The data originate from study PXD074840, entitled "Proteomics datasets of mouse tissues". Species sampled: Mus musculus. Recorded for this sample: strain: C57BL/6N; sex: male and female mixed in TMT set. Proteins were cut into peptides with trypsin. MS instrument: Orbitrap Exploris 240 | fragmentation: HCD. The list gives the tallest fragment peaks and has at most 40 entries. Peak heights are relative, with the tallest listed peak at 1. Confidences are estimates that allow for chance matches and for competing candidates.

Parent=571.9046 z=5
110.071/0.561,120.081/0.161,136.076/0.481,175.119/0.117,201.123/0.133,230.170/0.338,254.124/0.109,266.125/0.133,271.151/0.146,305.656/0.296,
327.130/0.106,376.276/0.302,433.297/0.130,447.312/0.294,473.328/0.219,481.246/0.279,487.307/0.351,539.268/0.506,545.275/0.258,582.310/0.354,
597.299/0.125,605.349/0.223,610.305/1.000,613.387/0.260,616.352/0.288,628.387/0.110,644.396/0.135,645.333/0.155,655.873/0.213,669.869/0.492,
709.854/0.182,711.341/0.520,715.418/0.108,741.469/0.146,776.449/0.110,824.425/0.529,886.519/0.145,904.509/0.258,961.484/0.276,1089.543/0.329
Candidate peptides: {"NRPGNALEK[TMT6plex]EVESIGAHLNAYSTR": "99%"}
Elemental formula: C119[13C]4H200N37[15N]O40
Monoisotopic mass: 2854.4889 Da
Precursor error: -0.8 ppm
Share of listed intensity explained: 76%
Backbone bonds with an ion: 13 of 23
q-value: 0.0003
Protein's organism: Mus musculus
Order not shown by the fragments: N1-R2, P3-N5, L7-K9, S13-I14, G15-A16, A20-T23
Fragment assignments:
* 610.305 = b6
* 110.071 = immonium H
* 824.425 = y7
* 711.341 = y6
* 539.268 = b5
* 669.869 = b10++
* 136.076 = immonium Y
* 582.310 = a6
* 487.307 = int EK[TMT6plex]
* 230.170 = whole tag
* 1089.543 = y10
* 305.656 = b6++
* 616.352 = int EK[TMT6plex]E
* 481.246 = y8++
* 961.484 = y8
* 545.275 = y10++
* 605.349 = b9++
* 709.854 = y13++
* 645.333 = y12++
* 271.151 = b2
* 266.125 = int GAH
* 201.123 = int SI
* 597.299 = y5
* 175.119 = y1
* 254.124 = b2-NH3
* 715.418 = int EK[TMT6plex]EV